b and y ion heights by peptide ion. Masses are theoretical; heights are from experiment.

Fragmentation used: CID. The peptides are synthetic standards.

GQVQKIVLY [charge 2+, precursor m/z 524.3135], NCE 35
picco 753.462: 100.0 b7
picco 866.546: 96.8 b8
picco 433.777: 75.1 b8++
picco 295.165: 61.8 y2
picco 182.081: 32.6 y1
picco 862.540: 22.9 y7
picco 763.471: 22.0 y6
picco 654.393: 20.8 b6
picco 186.087: 10.2 b2
picco 285.156: 9.5 b3
picco 635.413: 9.2 y5
picco 394.234: 7.6 y3
picco 413.214: 6.3 b4
picco 507.318: 6.3 y4
picco 541.309: 4.0 b5
picco 495.803: 0.8 y8++
picco 327.700: 0.6 b6++
picco 382.239: 0.2 y6++
picco 271.158: 0.1 b5++
picco 318.210: 0.1 y5++
picco 990.598: 0.1 y8

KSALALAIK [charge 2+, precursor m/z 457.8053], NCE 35
picco 786.508: 100.0 y8
picco 768.498: 38.0 b8
picco 699.476: 22.1 y7
picco 655.414: 14.3 b7
picco 444.318: 11.8 y4
picco 515.355: 11.2 y5
picco 147.113: 10.7 y1
picco 584.377: 10.3 b6
picco 628.439: 7.8 y6
picco 260.197: 7.6 y2
picco 331.234: 5.6 y3
picco 236.150: 4.8 b5++
picco 400.255: 3.7 b4
picco 216.134: 3.3 b2
picco 471.293: 2.8 b5
picco 384.753: 1.6 b8++
picco 350.242: 1.4 y7++
picco 258.181: 1.3 y5++
picco 292.692: 1.1 b6++
picco 328.211: 1.0 b7++
picco 287.171: 1.0 b3

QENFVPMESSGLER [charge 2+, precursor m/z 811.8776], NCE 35
picco 1005.467: 100.0 y9
picco 618.288: 21.3 b5
picco 1104.535: 8.2 y10
picco 474.267: 7.1 y4
picco 519.220: 2.9 b4
picco 648.331: 2.9 y6
picco 1365.647: 2.6 y12
picco 503.237: 2.4 y9++
picco 777.374: 2.3 y7
picco 1251.604: 1.7 y11
picco 908.414: 1.3 y8
picco 258.108: 1.2 b2
picco 372.151: 1.0 b3
picco 561.299: 0.8 y5
picco 975.424: 0.8 b8
picco 1448.636: 0.6 b13
picco 552.771: 0.5 y10++
picco 1319.594: 0.4 b12
picco 683.327: 0.4 y12++
picco 846.381: 0.4 b7
picco 1062.456: 0.3 b9
picco 1149.488: 0.3 b10
picco 715.341: 0.3 b6
picco 417.246: 0.2 y3
picco 304.162: 0.2 y2
picco 454.711: 0.2 y8++
picco 1206.510: 0.2 b11
picco 626.306: 0.1 y11++

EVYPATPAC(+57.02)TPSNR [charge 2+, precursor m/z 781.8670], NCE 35
picco 586.280: 100.0 y11++
picco 902.415: 75.4 y8
picco 667.812: 57.0 y12++
picco 1171.552: 35.6 y11
picco 661.319: 18.9 b6
picco 1003.463: 14.1 y9
picco 473.247: 10.3 y4
picco 574.294: 5.9 y5
picco 392.182: 4.2 b3
picco 1090.487: 3.9 b10
picco 734.325: 3.8 y6
picco 502.235: 3.1 y9++
picco 1074.500: 2.4 y10
picco 560.271: 2.4 b5
picco 989.440: 2.2 b9
picco 451.711: 1.8 y8++
picco 805.362: 1.2 y7
picco 1334.616: 1.0 y12
picco 829.409: 0.9 b8
picco 229.118: 0.7 b2
picco 717.346: 0.5 y13++
picco 489.234: 0.5 b4
picco 1388.615: 0.4 b13
picco 376.194: 0.3 y3
picco 289.162: 0.2 y2
picco 758.372: 0.2 b7
picco 537.753: 0.1 y10++
picco 1274.572: 0.1 b12
picco 403.185: 0.1 y7++

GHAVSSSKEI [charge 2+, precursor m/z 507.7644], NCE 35
picco 820.441: 100.0 y8
picco 442.217: 89.0 b9++
picco 650.336: 86.7 y6
picco 195.088: 73.3 b2
picco 266.125: 72.8 b3
picco 749.404: 65.3 y7
picco 754.384: 47.6 b8
picco 365.193: 46.9 b4
picco 452.225: 24.1 b5
picco 563.304: 21.9 y5
picco 626.289: 13.7 b7
picco 476.271: 13.4 y4
picco 539.257: 10.0 b6
picco 389.239: 10.0 y3
picco 479.254: 8.7 y9++
picco 261.145: 8.0 y2
picco 883.427: 6.6 b9
picco 377.696: 4.6 b8++
picco 375.206: 1.2 y7++
picco 282.155: 0.4 y5++
picco 325.671: 0.2 y6++
picco 270.132: 0.1 b6++